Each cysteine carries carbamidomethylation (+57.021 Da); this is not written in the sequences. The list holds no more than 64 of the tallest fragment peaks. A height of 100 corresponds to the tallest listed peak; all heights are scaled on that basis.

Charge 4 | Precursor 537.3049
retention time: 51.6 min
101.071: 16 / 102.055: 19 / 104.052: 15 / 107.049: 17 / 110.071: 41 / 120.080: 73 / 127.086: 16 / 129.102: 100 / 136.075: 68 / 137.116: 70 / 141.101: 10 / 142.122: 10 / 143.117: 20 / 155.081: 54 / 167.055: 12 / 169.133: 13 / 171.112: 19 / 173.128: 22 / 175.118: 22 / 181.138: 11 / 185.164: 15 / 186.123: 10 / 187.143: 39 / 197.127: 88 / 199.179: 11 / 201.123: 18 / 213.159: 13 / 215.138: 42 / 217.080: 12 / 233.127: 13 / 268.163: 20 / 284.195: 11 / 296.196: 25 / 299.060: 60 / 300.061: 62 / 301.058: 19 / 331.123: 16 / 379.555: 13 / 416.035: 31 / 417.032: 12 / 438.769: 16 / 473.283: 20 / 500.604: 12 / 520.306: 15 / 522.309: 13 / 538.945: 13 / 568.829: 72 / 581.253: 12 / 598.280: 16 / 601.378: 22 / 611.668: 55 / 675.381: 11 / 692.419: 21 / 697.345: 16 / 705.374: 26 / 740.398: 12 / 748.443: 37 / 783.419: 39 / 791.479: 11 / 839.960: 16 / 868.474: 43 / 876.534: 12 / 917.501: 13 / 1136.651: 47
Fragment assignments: {"y1": 175.118, "y4": 473.283, "y5": 601.378, "y6": 748.443, "y7": 876.534, "y7^2+": 438.769, "y8^2+": 520.306, "y9": 1136.651, "y9^2+": 568.829, "y9^3+": 379.555, "y11^2+": 675.381, "y13^2+": 783.419, "y14^2+": 839.960, "y15^2+": 868.474, "y16^3+": 611.668, "b2": 215.138, "b2-H2O": 197.127, "b3-H2O": 296.196, "a2": 187.143, "internal PG-CO": 127.086, "internal GL-CO": 143.117, "internal PG": 155.081, "internal GL": 171.112, "internal TV-CO": 173.128, "internal TV": 201.123, "internal SE": 217.080, "internal PGL": 268.163, "internal SEN": 331.123, "internal PGLSEN": 598.280, "Q immonium": 101.071, "E immonium": 102.055, "F immonium": 120.080, "Y immonium": 136.075}
Putative IDs:
1. LTVPGLSENVPYKFKVQAR	confident
Molecular formula: C99H160N26O27 | Monoisotopic mass: 2145.1946 Da | Precursor mass error: -1.9 ppm | Backbone bonds with an ion: 13 of 18 | From protein: Integrin beta-4 (ITGB4, P16144) | Position in protein: 1701-1719 | Measured neutral mass: 2145.190 Da

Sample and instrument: The sample is from Homo sapiens. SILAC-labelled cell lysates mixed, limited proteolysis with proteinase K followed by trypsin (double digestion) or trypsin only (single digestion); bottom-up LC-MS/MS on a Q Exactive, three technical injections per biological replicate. Conditions of this sample: material: cell lysate; method: SILAC, Q Exactive; silac pair: MCF-10A vs MCF-7. Cleaved with trypsin. Fragmentation was carried out by HCD.